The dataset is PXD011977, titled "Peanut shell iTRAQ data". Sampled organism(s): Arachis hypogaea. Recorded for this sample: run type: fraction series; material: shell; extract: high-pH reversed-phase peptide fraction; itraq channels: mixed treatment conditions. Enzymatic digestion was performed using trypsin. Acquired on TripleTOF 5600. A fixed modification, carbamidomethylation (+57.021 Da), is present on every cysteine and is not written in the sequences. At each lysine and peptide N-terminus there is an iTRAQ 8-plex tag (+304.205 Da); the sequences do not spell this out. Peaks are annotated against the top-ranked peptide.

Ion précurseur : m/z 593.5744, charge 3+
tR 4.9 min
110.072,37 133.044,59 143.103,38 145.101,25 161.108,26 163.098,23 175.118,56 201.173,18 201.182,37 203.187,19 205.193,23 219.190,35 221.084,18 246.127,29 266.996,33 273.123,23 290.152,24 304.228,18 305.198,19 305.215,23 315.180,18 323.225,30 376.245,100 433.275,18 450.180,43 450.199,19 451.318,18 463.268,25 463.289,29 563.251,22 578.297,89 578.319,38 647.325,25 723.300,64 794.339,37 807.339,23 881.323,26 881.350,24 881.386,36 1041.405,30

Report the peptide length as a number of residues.
Length: 12 residues.

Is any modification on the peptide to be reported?
No reportable modification.

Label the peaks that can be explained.
133.044 = imm C(cam); 175.118 = y1; 273.123 = y2-NH3; 290.152 = y2; 305.215 = cleaved tag; 376.245 = b1; 450.180 = y3; 463.289 = b2; 563.251 = y4; 578.319 = b3; 723.300 = y5; 794.339 = y6; 881.350 = y7; 1041.405 = y8

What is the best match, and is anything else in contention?
ASDCCSACICDR
ID confidence: high

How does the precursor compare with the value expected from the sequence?
Since the calculated m/z is 593.5792, the error works out to -8.1 ppm.

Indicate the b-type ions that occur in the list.
b1, b2 and b3.

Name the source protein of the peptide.
Bowman-Birk type proteinase inhibitor B-II (P01067), residues 2 to 13; the same sequence is also encoded elsewhere (other genes: 2).